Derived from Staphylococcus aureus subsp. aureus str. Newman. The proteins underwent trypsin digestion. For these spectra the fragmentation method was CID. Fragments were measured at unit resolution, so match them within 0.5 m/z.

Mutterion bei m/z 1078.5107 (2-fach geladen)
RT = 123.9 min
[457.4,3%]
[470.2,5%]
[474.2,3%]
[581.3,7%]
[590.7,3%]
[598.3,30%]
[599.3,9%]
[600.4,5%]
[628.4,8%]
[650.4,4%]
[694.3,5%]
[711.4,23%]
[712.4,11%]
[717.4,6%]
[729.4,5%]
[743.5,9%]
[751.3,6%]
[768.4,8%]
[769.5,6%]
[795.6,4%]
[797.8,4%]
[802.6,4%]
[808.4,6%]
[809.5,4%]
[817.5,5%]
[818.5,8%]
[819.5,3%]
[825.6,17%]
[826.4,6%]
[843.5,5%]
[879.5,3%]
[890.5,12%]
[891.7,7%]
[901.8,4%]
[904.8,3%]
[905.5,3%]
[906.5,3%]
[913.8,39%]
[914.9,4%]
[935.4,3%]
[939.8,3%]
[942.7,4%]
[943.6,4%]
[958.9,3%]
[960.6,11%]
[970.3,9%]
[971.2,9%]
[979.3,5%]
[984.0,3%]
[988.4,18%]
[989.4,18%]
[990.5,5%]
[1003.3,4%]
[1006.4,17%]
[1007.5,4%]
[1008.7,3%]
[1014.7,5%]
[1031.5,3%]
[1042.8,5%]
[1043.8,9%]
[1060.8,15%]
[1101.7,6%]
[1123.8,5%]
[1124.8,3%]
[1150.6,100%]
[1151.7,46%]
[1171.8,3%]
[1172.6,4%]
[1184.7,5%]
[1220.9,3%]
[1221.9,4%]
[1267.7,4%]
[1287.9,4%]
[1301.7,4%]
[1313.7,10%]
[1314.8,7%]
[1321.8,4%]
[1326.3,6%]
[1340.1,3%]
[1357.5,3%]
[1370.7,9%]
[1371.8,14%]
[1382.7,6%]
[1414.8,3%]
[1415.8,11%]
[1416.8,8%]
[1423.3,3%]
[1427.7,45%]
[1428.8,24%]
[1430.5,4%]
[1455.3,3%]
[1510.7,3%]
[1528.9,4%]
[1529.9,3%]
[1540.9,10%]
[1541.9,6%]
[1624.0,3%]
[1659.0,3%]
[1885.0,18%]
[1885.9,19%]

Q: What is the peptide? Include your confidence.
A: EPFNQLGGYPYFDQIDPR (confidence 99%)

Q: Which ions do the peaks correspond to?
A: b4-H2O at 470.2 | b5-H2O at 598.3 | y5 at 628.4 | b6-H2O at 711.4 | b6 at 729.4 | y6 at 743.5 | b7-H2O at 768.4 | b8-H2O at 825.6 | b8 at 843.5 | y7 at 890.5 | y7 iso1 at 891.7 | b9-H2O at 988.4 | b9 at 1006.4 | b9 iso1 at 1007.5 | y9 at 1150.6 | y9 iso1 at 1151.7 | y10 at 1313.7 | y10 iso1 at 1314.8 | y11 at 1370.7 | y12 at 1427.7 | y12 iso1 at 1428.8 | b13-H2O at 1510.7 | b13 at 1528.9 | b13 iso1 at 1529.9 | y13 at 1540.9 | y13 iso1 at 1541.9 | b16 at 1885.0 | b16 iso1 at 1885.9

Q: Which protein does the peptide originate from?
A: Uncharacterized protein (NWMN_0777, A0A0H3K6W8), residues 217 to 234.

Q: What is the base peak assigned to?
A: m/z 1150.6, ion y9, the last 9 residues (PYFDQIDPR), charge 1+.

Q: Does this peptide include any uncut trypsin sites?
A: Missed sites: 0.

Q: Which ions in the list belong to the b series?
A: b6, b8, b9, b13 and b16.